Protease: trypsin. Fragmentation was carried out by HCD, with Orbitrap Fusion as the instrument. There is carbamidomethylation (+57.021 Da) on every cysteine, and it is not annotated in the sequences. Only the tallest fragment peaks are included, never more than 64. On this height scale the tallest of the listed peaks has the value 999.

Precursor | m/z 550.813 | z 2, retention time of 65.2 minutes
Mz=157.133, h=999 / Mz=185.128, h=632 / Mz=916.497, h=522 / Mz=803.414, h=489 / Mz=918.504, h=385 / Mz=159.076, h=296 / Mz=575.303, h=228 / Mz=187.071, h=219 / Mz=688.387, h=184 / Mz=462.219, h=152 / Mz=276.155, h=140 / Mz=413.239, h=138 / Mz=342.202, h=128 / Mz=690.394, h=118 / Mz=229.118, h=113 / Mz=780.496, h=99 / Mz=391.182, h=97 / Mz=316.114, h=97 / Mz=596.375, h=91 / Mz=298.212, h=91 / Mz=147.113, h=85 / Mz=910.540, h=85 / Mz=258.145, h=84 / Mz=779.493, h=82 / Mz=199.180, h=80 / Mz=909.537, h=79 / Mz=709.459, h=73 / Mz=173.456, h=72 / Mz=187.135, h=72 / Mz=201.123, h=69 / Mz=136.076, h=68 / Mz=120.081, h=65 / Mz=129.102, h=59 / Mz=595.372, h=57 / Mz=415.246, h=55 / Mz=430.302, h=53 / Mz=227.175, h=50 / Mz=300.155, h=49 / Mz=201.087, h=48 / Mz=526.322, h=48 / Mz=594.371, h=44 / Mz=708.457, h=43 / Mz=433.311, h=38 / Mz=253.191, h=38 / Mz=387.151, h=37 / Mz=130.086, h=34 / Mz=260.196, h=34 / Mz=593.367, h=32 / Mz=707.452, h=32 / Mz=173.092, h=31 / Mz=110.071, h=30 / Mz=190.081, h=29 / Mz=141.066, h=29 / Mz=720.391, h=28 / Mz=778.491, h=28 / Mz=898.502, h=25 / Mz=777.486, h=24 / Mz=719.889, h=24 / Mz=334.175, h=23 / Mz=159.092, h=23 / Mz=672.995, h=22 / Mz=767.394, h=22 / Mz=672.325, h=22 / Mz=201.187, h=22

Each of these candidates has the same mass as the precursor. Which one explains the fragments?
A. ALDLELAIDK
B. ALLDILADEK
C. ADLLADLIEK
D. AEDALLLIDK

Best fit: B
Matching b and y ions: 6 for A, 12 for B, 6 for C and 4 for D.

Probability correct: 0.99
Peak annotations: y1-H2O (129.102), y1-NH3 (130.086), y1 (147.113), a2 (157.133), int. AD-CO (159.076), b2 (185.128), int. AD (187.071), int. LL-CO (199.180), int. LD-CO (201.123), int. LL (227.175), int. LD (229.118), y2-H2O (258.145), y2 (276.155), b3 (298.212), int. LAD (300.155), int. ADE (316.114), int. LLD (342.202), y3 (391.182), b4 (413.239), y4 (462.219), b5 (526.322), y5 (575.303), y6 (688.387), y7 (803.414), y8 (916.497)